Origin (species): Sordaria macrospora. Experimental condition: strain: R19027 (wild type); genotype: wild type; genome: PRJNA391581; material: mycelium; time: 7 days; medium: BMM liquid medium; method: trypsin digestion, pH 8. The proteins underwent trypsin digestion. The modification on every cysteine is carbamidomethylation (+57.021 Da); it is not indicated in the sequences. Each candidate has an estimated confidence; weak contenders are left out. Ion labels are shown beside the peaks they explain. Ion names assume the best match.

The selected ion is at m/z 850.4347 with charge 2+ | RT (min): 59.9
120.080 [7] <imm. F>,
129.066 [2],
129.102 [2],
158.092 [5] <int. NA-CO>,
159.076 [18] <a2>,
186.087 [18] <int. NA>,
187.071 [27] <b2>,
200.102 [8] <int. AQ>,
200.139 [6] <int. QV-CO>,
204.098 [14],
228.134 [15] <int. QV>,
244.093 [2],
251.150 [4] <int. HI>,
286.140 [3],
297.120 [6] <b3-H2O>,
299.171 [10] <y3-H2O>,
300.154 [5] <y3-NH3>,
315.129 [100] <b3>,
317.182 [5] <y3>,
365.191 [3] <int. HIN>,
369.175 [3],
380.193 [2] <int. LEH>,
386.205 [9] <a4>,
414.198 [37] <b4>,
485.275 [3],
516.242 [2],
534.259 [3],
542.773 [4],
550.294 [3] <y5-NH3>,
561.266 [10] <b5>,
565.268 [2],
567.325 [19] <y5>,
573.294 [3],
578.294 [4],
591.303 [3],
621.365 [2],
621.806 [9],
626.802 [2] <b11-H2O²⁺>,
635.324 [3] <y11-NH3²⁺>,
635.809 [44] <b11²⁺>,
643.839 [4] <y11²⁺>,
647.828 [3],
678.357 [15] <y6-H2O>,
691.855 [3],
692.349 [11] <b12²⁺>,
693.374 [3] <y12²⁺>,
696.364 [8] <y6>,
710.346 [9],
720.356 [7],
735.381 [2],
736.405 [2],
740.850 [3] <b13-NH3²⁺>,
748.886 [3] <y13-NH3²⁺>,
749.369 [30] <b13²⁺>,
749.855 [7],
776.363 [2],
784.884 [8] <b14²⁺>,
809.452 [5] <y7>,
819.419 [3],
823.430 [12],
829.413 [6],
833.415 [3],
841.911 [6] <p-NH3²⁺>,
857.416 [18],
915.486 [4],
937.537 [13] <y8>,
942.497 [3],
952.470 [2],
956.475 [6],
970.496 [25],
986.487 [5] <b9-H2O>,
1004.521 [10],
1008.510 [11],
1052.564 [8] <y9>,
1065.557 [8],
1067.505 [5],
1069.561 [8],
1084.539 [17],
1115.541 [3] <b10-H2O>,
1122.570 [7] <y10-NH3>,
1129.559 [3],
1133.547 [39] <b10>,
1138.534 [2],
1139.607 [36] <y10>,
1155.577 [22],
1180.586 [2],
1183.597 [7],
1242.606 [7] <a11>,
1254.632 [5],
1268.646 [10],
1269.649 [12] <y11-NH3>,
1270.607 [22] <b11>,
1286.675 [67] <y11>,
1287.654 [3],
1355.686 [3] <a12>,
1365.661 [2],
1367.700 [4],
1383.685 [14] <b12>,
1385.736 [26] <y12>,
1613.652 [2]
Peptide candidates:
  DAQVFSDKLEHINAL (99%)
Matched intensity: 71% | Bond coverage: 13 of 14 | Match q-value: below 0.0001